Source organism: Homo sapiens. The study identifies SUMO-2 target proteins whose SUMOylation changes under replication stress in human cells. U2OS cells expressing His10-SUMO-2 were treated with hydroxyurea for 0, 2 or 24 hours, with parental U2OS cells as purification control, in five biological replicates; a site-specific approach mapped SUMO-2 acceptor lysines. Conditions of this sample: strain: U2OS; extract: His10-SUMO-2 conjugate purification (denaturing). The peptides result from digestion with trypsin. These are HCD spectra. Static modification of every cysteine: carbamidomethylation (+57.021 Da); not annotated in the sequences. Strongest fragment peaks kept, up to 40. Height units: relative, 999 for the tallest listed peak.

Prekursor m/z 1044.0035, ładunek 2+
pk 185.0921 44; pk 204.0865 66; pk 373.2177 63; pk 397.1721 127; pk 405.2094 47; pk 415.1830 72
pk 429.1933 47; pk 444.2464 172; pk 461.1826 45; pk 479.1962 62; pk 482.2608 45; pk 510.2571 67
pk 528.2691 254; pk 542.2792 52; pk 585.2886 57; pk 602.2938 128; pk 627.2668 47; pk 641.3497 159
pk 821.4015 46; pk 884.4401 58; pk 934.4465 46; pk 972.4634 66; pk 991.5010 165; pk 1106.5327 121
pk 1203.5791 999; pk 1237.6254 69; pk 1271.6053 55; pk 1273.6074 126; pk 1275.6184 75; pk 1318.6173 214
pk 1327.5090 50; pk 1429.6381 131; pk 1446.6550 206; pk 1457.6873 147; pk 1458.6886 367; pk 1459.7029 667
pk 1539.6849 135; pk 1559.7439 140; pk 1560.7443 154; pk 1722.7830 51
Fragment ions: 397.1721 [b4-H2O], 405.2094 [y3], 415.1830 [b4], 510.2571 [b5-H2O], 528.2691 [b5], 602.2938 [y11²⁺], 641.3497 [b6], 821.4015 [y7], 884.4401 [b8], 991.5010 [y9], 1106.5327 [y10], 1203.5791 [y11], 1318.6173 [y12], 1429.6381 [y13-NH3], 1446.6550 [y13], 1559.7439 [y14], 1560.7443 [y14+i]
Sequence: EAVDLLQDPN[+0.9840]GLSTDITER
Match probability: 0.90
Molecular formula: C87H143N23O36 | Theoretical neutral mass: 2086.0066 Da | Precursor mass error: -6.8 ppm | Bonds covered: 9 of 18 | Source protein: Leucine-rich repeat and calponin homology domain-containing protein 1 (LRCH1, Q9Y2L9) | Location: 457-475 | Precursor neutral mass: 2085.992 Da | Order not shown by the fragments: E1-D4, G11-L12, S13-I16, T17-R19